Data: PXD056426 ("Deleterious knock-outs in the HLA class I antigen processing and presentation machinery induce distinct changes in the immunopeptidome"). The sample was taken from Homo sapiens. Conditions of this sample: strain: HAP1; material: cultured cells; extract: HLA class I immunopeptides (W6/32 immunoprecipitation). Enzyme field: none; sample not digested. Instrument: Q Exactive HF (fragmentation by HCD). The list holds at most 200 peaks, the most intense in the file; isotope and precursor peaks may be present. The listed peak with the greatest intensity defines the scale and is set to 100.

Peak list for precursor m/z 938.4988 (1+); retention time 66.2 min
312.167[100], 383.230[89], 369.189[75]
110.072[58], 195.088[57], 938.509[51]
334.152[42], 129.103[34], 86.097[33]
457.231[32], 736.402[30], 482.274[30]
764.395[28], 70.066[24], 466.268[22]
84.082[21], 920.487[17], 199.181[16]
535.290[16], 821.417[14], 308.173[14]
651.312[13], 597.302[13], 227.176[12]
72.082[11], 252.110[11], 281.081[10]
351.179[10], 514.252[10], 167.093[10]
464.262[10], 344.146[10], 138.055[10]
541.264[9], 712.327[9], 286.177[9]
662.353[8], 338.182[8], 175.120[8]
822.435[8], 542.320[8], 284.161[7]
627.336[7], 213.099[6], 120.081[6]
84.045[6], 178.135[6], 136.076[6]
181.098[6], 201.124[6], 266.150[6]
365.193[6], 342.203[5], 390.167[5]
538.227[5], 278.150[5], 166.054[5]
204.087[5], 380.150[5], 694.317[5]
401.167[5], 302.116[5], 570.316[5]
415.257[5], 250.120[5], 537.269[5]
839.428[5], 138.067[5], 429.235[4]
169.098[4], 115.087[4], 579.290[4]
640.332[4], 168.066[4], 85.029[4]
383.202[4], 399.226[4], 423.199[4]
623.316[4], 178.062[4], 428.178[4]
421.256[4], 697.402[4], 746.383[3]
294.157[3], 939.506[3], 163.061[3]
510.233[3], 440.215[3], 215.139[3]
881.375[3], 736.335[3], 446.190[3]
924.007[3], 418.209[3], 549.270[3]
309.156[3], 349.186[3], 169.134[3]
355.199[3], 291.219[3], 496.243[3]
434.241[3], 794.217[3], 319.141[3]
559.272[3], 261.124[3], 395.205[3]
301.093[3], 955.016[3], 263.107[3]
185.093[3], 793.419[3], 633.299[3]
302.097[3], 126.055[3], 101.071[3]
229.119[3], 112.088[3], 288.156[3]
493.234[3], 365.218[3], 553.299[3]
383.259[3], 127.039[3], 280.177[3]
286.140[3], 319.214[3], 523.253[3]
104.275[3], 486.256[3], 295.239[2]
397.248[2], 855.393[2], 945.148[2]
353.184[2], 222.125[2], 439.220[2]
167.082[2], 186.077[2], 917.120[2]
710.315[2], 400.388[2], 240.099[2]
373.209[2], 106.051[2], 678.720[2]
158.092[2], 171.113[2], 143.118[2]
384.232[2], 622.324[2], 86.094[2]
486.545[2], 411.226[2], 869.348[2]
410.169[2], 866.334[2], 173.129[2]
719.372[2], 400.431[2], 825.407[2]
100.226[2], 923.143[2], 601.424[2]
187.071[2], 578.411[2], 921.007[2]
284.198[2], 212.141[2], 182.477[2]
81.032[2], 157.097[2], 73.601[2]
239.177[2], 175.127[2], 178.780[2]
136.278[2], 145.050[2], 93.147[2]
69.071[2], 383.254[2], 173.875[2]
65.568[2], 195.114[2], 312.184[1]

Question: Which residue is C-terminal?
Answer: V (valine).

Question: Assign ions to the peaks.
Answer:
312.167 → y3
369.189 → y4
110.072 → imm(H)
86.097 → imm(L/I)
457.231 → b4
736.402 → a7
482.274 → y5
764.395 → b7
920.487 → precursor-H2O
199.181 → a2
821.417 → b8
308.173 → int. IGH
597.302 → y6
227.176 → b2
72.082 → imm(V)
252.110 → int. GHG
351.179 → y4-H2O
344.146 → int. LDD
712.327 → y7
542.320 → a5
627.336 → b6
365.193 → int. IGHG
342.203 → b3
694.317 → y7-H2O
401.167 → int. DDIG
570.316 → b5
429.235 → a4
579.290 → y6-H2O
423.199 → int. DIGH
746.383 → b7-H2O
294.157 → y3-H2O
793.419 → a8
286.140 → int. DIG
439.220 → b4-H2O
825.407 → y8
157.097 → y2-H2O

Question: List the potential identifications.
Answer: ILDDIGHGV (prob. 0.99)

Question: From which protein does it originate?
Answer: Abl interactor 2 (ABI2, Q9NYB9), residues 145 to 153.